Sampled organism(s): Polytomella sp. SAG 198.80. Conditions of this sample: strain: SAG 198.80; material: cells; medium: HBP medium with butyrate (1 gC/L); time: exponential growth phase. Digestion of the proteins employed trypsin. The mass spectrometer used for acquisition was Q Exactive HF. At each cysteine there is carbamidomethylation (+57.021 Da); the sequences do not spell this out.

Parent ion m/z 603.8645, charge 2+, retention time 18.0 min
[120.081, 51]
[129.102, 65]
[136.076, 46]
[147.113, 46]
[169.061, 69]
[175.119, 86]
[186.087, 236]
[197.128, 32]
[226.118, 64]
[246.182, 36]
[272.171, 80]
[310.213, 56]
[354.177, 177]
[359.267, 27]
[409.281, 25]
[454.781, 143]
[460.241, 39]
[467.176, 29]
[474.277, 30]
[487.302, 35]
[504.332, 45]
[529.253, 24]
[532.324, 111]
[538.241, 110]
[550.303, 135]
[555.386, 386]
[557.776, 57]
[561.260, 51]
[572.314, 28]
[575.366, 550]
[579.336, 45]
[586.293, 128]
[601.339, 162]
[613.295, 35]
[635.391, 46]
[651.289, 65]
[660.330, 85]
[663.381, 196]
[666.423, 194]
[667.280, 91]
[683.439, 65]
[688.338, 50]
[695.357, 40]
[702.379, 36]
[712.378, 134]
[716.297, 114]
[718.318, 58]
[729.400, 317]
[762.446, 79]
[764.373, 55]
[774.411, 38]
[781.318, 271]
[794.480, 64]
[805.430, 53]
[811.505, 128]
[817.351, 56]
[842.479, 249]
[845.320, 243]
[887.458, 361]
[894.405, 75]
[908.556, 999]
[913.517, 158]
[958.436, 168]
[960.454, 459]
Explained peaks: 147.113 is y1 | 246.182 is y2 | 359.267 is y3 | 555.386 is y5 | 683.439 is y6 | 811.505 is y7 | 908.556 is y8 | 454.781 is y8²⁺ | 186.087 is b2 | 129.102 is y1-H2O | 666.423 is y6-NH3 | 794.480 is y7-NH3 | 169.061 is b2-NH3 | 310.213 is PVI internal | 354.177 is PQQ internal | 409.281 is PVIV internal | 663.381 is PQQPVI internal
Putative peptide: GQLPQQPVIVK
Confidence: 0.99
Also possible: none close
Formula: C55H95N15O15
Error: +1.0 ppm
Share of listed intensity explained: 36%
Backbone bonds with an ion: 8 of 10
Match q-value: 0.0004
Precursor neutral mass: 1205.714 Da